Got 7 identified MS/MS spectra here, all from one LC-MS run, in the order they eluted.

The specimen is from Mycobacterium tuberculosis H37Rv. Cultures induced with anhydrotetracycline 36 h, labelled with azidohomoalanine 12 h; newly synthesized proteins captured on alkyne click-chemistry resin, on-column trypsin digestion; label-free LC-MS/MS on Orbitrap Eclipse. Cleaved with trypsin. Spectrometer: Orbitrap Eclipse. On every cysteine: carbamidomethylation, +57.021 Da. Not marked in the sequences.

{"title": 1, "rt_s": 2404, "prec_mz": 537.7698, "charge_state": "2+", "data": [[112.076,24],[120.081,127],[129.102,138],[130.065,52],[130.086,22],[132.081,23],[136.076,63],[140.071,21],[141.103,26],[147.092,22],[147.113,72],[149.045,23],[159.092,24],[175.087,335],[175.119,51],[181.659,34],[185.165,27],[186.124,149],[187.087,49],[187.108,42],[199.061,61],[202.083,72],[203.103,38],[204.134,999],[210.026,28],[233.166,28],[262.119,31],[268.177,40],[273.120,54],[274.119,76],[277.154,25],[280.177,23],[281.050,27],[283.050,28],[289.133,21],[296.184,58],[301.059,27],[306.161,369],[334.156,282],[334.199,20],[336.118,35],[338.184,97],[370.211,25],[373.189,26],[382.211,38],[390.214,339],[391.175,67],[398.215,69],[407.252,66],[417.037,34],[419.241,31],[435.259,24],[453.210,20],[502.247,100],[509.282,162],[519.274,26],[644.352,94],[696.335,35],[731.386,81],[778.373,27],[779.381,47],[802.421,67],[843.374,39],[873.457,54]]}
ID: SNAASPQPFR (very likely, 90%)
Mods: none
Backbone bonds with an ion: 6 of 9
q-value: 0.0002
Protein's organism: Mycobacterium tuberculosis
Precursor neutral mass: 1073.525 Da
Marked peaks:
120.081	F immonium
175.119	y1
202.083	b2
273.120	b3
419.241	y3
644.352	y5
731.386	y6
802.421	y7
873.457	y8

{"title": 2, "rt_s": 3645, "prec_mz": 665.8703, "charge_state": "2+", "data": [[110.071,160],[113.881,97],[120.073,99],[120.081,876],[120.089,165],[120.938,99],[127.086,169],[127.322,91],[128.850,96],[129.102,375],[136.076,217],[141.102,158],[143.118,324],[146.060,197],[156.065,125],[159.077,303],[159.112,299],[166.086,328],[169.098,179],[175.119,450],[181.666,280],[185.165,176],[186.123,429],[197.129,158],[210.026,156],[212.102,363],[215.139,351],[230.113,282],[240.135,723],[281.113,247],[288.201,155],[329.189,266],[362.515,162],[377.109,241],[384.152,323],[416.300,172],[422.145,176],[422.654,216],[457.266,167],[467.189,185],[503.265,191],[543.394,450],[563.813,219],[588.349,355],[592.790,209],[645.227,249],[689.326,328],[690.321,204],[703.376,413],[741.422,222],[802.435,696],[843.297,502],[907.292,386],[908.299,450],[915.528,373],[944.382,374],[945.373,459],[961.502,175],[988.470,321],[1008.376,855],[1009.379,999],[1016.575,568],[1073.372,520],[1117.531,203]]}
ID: SVQTLVDGDKLR (near certain, 99%)
Mods: none
Backbone bonds with an ion: 8 of 11
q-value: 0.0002
Protein's organism: Mycobacterium tuberculosis
Precursor neutral mass: 1329.726 Da
Marked peaks:
159.112	a2
169.098	b2-H2O
175.119	y1
288.201	y2
416.300	y3
563.813	y10-H2O^2
588.349	y5
703.376	y6
802.435	y7
915.528	y8
1016.575	y9

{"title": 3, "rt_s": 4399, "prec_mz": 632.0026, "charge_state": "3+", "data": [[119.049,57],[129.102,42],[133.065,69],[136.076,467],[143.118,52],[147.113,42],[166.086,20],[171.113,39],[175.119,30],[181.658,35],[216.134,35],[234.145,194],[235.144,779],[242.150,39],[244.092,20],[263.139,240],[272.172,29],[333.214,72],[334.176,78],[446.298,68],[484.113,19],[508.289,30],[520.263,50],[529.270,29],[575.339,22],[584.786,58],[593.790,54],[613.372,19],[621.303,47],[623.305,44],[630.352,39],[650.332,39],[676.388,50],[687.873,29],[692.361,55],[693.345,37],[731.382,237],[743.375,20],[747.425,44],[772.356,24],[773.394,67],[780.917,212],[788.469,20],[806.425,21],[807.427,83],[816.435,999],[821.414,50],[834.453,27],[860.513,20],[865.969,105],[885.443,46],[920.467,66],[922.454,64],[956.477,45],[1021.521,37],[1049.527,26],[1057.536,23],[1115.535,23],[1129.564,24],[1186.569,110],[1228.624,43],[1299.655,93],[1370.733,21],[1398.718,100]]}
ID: YVAVSDRDQLATELVSK (near certain, 99%)
Mods: none
Backbone bonds with an ion: 13 of 16
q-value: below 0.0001
Protein's organism: Mycobacterium tuberculosis
Precursor neutral mass: 1892.986 Da
Marked peaks:
129.102	y1-H2O
136.076	Y immonium
143.118	int. VA-CO
147.113	y1
171.113	int. VA
216.134	y2-H2O
234.145	y2
235.144	a2
242.150	int. QL
263.139	b2
333.214	y3
334.176	b3
446.298	y4
575.339	y5
630.352	y11^2
676.388	y6
731.382	y13^2
747.425	y7
773.394	b7-H2O
780.917	y14^2
807.427	y15-H2O^2
816.435	y15^2
860.513	y8
865.969	y16^2
1129.564	b10-H2O
Likely also present: AGDTFCEIVPR/2 at m/z 632.80, with y1 175.119, b3 244.092, y2 272.172, y5 613.372, y7 920.467, y8 1021.521

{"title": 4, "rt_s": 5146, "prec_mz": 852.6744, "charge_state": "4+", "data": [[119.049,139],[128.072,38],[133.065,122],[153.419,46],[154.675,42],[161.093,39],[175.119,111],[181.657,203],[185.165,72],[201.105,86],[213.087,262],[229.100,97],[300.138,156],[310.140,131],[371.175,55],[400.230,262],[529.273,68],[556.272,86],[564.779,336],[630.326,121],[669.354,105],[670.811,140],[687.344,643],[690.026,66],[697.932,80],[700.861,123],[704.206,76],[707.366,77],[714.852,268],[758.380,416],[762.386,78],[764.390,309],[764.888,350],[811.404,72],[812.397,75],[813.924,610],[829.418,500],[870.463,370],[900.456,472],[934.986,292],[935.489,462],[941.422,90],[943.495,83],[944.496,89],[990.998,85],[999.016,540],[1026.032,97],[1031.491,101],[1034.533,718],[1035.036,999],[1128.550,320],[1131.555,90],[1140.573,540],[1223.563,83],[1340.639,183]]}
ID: RAGVSSFGVSGTNAHVVIEQAPDPMAAAGTEPQR (near certain, 99%)
Mods: none
Backbone bonds with an ion: 18 of 33
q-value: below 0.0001
Protein's organism: Mycobacterium tuberculosis
Precursor neutral mass: 3406.668 Da
Marked peaks:
175.119	y1
201.105	int. PM-CO
213.087	int. PD
229.100	int. PM
300.138	int. PMA
310.140	int. PDP
371.175	int. PMAA
400.230	y3
529.273	y4
556.272	y11-NH3^2
564.779	y11^2
630.326	y5
670.811	y13^2
687.344	y6
690.026	b21^3
714.852	b15^2
758.380	y7
762.386	b8
764.390	b16^2
764.888	b16^2+i
811.404	y8-H2O
812.397	y8-NH3
813.924	b17^2
829.418	y8
870.463	b18^2
900.456	y9
934.986	b19^2
935.489	b19^2+i
999.016	b20^2
1026.032	b21-NH3^2
1031.491	y10
1034.533	b21^2
1035.036	b21^2+i
1128.550	y11
1140.573	b23^2
1340.639	y13

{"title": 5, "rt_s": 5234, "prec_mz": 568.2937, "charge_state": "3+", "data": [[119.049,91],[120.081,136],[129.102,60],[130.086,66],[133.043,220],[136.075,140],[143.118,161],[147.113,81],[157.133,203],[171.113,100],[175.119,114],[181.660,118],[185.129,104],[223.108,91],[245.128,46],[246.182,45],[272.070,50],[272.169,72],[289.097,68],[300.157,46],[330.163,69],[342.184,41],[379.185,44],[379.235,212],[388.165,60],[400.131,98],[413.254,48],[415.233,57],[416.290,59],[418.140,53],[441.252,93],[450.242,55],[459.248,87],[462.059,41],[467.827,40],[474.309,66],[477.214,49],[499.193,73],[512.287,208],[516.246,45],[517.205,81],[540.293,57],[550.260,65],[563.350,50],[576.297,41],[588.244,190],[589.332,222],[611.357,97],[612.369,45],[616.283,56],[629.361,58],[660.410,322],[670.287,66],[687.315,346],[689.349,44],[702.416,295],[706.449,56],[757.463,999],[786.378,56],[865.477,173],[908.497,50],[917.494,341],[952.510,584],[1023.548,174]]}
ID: AVECQVVCPPFVAVK (near certain, 99%)
Mods: only the fixed ones
Backbone bonds with an ion: 11 of 14
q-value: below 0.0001
Protein's organism: Mycobacterium tuberculosis
Precursor neutral mass: 1701.859 Da
Marked peaks:
120.081	F immonium
129.102	y1-H2O
130.086	y1-NH3
133.043	C(cam) immonium
143.118	a2
147.113	y1
171.113	b2
245.128	int. PF
246.182	y2
289.097	int. CQ
300.157	b3
342.184	int. PPF
379.235	y7^2
388.165	int. CQV
400.131	int. ECQ-H2O
415.233	int. PFVA
416.290	y4
418.140	int. ECQ
441.252	int. PPFV
459.248	y8^2
512.287	int. PPFVA
563.350	y5
588.244	b5
611.357	int. PPFVAV
660.410	y6
670.287	b6-NH3
687.315	b6
757.463	y7
786.378	b7
917.494	y8

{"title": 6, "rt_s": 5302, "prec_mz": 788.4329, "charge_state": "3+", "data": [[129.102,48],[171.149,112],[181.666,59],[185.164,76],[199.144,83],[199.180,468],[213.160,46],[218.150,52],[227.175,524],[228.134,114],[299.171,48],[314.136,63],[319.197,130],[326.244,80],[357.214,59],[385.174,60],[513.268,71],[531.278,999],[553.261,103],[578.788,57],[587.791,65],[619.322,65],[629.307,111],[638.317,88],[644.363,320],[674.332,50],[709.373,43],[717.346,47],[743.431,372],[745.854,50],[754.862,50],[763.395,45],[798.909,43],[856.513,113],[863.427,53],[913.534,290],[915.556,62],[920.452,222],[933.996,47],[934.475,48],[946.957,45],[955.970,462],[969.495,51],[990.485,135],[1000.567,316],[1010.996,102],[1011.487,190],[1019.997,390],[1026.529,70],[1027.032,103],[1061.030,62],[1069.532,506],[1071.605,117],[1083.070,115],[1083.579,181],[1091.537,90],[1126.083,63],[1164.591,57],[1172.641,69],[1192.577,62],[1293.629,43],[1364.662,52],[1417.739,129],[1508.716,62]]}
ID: VVLNAIQAHPGVGSASLNYPLSR (very likely, 90%)
Mods: none
Backbone bonds with an ion: 6 of 22
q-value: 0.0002
Protein's organism: Mycobacterium tuberculosis
Precursor neutral mass: 2362.277 Da
Marked peaks:
171.149	a2
199.144	b2
228.134	y4-NH3^2
709.373	y14^2
933.996	y18^2
969.495	y19^2
1026.529	y20^2
1027.032	y20^2+i
1083.070	y21^2
1083.579	b11-NH3
1164.591	y11
1417.739	y14

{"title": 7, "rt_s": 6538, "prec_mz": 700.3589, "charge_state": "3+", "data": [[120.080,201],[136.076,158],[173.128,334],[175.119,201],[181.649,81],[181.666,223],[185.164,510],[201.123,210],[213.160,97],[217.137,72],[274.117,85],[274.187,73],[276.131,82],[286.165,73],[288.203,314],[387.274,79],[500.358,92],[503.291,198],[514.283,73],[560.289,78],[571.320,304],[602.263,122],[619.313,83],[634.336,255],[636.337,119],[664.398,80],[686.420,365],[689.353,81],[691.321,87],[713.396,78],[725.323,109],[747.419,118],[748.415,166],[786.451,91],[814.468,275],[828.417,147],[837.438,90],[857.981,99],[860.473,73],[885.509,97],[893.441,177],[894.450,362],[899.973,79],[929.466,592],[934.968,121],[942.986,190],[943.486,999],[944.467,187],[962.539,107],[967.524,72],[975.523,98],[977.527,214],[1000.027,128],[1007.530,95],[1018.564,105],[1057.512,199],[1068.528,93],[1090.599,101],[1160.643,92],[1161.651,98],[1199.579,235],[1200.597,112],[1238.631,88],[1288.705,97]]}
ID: DTANSLLDNLITEGAPADLR (very likely, 90%)
Mods: none
Backbone bonds with an ion: 6 of 19
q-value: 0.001
Protein's organism: Mycobacterium tuberculosis
Precursor neutral mass: 2098.055 Da
Marked peaks:
175.119	y1
286.165	y5^2
288.203	y2
571.320	y5
828.417	y8
929.466	y9
1057.512	b10
Likely also present: VLSGLDSHQAIDLLMSQLR/3 at m/z 699.38, with b2 213.160, y4 503.291, y5 634.336, y6 747.419, y8 975.523